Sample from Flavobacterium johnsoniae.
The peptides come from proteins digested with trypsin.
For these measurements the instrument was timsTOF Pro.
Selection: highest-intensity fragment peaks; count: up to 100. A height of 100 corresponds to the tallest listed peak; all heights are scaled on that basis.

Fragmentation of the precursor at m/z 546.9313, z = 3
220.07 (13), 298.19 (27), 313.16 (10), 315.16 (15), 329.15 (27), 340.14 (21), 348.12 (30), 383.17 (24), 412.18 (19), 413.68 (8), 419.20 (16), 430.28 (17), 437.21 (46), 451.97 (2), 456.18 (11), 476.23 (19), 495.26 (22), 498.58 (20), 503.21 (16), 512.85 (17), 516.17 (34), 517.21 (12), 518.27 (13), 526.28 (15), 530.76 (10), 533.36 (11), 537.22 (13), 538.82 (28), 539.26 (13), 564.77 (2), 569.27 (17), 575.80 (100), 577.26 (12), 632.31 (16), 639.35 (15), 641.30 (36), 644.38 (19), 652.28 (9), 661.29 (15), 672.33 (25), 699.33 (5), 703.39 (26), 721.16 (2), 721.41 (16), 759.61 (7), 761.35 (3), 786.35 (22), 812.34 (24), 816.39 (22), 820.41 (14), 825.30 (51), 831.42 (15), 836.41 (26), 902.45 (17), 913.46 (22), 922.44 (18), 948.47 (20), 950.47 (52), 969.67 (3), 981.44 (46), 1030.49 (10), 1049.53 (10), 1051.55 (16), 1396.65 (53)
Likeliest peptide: ELDMTVNDVKESMK [high]
Monoisotopic mass: 1637.7641 Da | Error: +4.9 ppm | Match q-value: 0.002 | Species: Flavobacterium johnsoniae | Observed mass: 1637.772 Da | Stretches of unproven order: E1-L2, D8-K14
Assigned peaks: 329.15 (VND internal); 340.14 (b3-H2O); 348.12 (DMT internal); 564.77 (b10-NH3(2+)); 575.80 (y10(2+)); 632.31 (y11-H2O(2+)); 641.30 (y11(2+)); 703.39 (y6-H2O); 786.35 (b7-NH3); 836.41 (y7); 950.47 (y8); 1049.53 (y9); 1396.65 (y12)